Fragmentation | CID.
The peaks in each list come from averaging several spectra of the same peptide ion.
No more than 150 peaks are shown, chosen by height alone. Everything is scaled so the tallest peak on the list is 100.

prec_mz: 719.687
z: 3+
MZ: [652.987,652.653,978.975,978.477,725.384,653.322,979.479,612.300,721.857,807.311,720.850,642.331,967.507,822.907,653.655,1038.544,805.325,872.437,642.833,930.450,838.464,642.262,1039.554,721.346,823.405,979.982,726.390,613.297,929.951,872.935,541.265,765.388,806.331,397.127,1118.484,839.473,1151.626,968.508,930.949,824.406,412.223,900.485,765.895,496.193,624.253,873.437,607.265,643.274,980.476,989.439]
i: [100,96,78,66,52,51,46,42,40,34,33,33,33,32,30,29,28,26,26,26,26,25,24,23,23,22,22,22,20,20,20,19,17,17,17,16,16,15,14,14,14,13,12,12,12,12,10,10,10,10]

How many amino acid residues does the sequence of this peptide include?
Peptide length = 19 residues.

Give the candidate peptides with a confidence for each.
SNPDVDSQYLAELLAEHQK - 99%

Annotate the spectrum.
412.22	y3
541.27	y4
612.30	y5
725.38	y6
838.46	y7
967.51	y8
1038.54	y9
1151.63	y10
765.39	y13 2+
822.91	y14 2+
872.44	y15 2+
929.95	y16 2+
978.48	y17 2+
652.65	y17 3+
397.13	b4-NH3
496.19	b5-NH3
642.26	internal-PDVDSQ
613.30	y5 13C
643.27	internal-PDVDSQ 13C
652.99	y17 3+ 13C
653.32	y17 3+ 13C2
653.66	y17 3+ 13C3
726.39	y6 13C
765.90	y13 2+ 13C
823.41	y14 2+ 13C
839.47	y7 13C
872.94	y15 2+ 13C
873.44	y15 2+ 13C2
930.45	y16 2+ 13C
930.95	y16 2+ 13C2
968.51	y8 13C
978.98	y17 2+ 13C
979.48	y17 2+ 13C2
979.98	y17 2+ 13C3
1039.55	y9 13C